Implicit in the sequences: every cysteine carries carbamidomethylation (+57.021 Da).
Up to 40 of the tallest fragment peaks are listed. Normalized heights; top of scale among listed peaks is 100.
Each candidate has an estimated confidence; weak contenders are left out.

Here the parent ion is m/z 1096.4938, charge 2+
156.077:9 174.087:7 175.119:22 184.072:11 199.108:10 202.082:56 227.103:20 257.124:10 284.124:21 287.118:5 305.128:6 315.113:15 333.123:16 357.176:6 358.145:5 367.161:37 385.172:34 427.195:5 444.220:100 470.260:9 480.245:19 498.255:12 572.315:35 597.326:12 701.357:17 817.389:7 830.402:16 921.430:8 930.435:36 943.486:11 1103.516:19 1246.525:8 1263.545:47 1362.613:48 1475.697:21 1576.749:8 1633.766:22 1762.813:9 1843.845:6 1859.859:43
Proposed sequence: [+43.0058]-GTMPEGTIVCCLEEKPGDR
How sure: near certain
Chemical formula: C88H146N26O33S3; Protein's organism: Homo sapiens
Fragment ions: 174.087 = a2 | 175.119 = y1 | 184.072 = b2-H2O | 199.108 = internal-PE-CO | 202.082 = b2 | 227.103 = internal-PE | 284.124 = internal-PEG | 305.128 = a3 | 315.113 = b3-H2O | 333.123 = b3 | 358.145 = internal-MPE | 385.172 = internal-PEGT | 427.195 = y4-NH3 | 444.220 = y4 | 498.255 = internal-PEGTI | 572.315 = y5 | 597.326 = internal-PEGTIV | 701.357 = y6 | 817.389 = y14^2+ | 830.402 = y7 | 921.430 = y16-H2O^2+ | 930.435 = y16^2+ | 943.486 = y8 | 1103.516 = y9 | 1246.525 = y10-NH3 | 1263.545 = y10 | 1362.613 = y11 | 1475.697 = y12 | 1576.749 = y13 | 1633.766 = y14 | 1762.813 = y15 | 1859.859 = y16

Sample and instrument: The origin of the sample is Homo sapiens. Experimental condition: clinical group: histologically normal; time: adult; material: monocytes; extract: basic reversed-phase peptide fractionation; method: basic reversed-phase fractionation, LTQ Orbitrap Elite; fraction: 20. Dissociation method: HCD.